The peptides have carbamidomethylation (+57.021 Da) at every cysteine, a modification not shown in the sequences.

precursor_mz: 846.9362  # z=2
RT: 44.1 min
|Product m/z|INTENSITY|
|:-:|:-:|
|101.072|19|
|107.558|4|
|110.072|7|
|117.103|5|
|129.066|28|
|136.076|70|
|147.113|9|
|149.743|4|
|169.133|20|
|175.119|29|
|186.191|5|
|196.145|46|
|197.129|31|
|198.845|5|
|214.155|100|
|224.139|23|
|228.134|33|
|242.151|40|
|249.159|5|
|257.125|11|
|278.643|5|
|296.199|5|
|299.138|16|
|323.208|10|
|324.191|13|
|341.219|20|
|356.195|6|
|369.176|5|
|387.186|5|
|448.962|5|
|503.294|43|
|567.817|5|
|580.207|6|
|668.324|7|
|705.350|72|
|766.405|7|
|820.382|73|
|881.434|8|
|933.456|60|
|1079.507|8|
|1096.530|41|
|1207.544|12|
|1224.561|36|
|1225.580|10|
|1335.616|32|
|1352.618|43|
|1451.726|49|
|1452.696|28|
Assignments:
y1+ 175.119
y4+ 503.294
y6+ 705.350
y7+ 820.382
y8+ 933.456
y9+ 1096.530
y12+ 1451.726
b2+ 242.151
b3+ 341.219
y9-NH3+ 1079.507
y10-NH3+ 1207.544
y11-NH3+ 1335.616
y11-NH3++ 668.324
b2-H2O+ 224.139
b3-H2O+ 323.208
b3-NH3+ 324.191
a1+ 101.072
a2+ 214.155
internal VQ 228.134
internal QQ 257.125
internal VQQ 356.195
Imm-Y 136.076
Suggested sequence: QIVQQYIDSDNTLR
Confidence: 99%
Share of listed intensity explained: 69%; From protein: Flagellar biosynthesis protein FlhA (flhA, S5ZZE3)

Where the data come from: Sample details: organism: Treponema pedis; material: cell pellet. Peptides were generated by digestion with trypsin. The instrument used was Q Exactive.